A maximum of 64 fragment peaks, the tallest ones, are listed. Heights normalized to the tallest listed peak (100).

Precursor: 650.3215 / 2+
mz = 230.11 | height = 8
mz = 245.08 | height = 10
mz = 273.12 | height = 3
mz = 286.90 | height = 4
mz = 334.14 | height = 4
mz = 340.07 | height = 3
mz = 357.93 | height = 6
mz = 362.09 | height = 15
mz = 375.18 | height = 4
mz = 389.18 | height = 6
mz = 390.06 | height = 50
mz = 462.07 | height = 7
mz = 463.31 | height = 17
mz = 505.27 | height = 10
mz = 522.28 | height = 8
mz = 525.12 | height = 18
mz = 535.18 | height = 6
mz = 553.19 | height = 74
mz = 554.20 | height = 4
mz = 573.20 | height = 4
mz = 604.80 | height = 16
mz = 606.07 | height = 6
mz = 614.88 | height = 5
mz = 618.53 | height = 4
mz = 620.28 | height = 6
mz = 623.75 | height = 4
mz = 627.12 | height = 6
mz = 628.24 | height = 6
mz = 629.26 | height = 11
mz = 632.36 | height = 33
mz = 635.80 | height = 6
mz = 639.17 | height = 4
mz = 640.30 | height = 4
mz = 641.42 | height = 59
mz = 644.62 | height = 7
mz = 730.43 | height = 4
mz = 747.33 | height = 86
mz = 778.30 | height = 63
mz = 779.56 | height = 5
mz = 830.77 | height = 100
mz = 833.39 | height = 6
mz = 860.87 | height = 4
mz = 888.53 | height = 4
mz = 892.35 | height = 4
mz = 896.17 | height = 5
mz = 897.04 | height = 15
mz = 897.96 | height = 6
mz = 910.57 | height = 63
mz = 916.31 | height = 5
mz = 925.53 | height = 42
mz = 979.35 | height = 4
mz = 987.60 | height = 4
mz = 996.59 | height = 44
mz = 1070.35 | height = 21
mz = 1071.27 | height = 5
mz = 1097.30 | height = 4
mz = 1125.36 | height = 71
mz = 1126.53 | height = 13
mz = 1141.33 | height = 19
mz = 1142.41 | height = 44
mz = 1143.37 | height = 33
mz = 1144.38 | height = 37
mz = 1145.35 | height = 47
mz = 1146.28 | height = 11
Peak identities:
  375.18 y(3)
  522.28 y(4)
  747.33 y(6)
  910.57 y(7)
  390.06 b(1)
  553.19 b(2)
  778.30 b(4)
  925.53 b(5)
  996.59 b(6)
  1125.36 b(7)
  505.27 y(4)-NH3
  730.43 y(6)-NH3
  892.35 y(7)-H2O
  535.18 b(2)-H2O
  979.35 b(6)-NH3
  362.09 a(1)
  525.12 a(2)
  641.42 precursor-H2O++
  554.20 b(2) 13C
  1126.53 b(7) 13C
Sequences that fit:
  (tmt)-C(cam)YPQFAER | high
Chemical formula: C55[13C]4H87N14[15N]O16S; Precursor mass error: +0.3 ppm; Explained intensity: 53%; Protein match: Ubiquitin carboxyl-terminal hydrolase 6 (UBP6, P43593)

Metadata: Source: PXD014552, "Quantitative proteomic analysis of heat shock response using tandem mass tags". The sample derives from Saccharomyces cerevisiae. Yeast proteome changes during the heat shock response were quantified with TMT 2-plex labelling to assess the precision of peptide-level quantitation using multinotch MS3. Each labelled mix combines two conditions, was fractionated by basic-pH reversed-phase chromatography, and was analysed as a series of fractions; three such experiments were run. Fragment m/z values are accurate only to about 0.5.